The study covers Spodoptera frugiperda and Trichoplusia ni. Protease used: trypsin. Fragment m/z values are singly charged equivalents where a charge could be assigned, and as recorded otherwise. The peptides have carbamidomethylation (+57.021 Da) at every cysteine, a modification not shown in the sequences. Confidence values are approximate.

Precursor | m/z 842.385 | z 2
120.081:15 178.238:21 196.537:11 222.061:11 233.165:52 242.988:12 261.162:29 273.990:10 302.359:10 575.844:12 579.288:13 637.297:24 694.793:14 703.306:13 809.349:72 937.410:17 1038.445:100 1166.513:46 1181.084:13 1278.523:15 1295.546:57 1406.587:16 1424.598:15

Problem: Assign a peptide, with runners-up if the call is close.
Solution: FIQEQTQGDMTTER (secure)

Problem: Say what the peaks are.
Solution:
1038.445: y9
809.349: y7
1295.546: y11
233.165: a2
1166.513: y10
261.162: b2
637.297: y5
937.410: y8
1406.587: y12-NH3
1278.523: y11-NH3
120.081: Imm-F
703.306: y12-H2O(2+)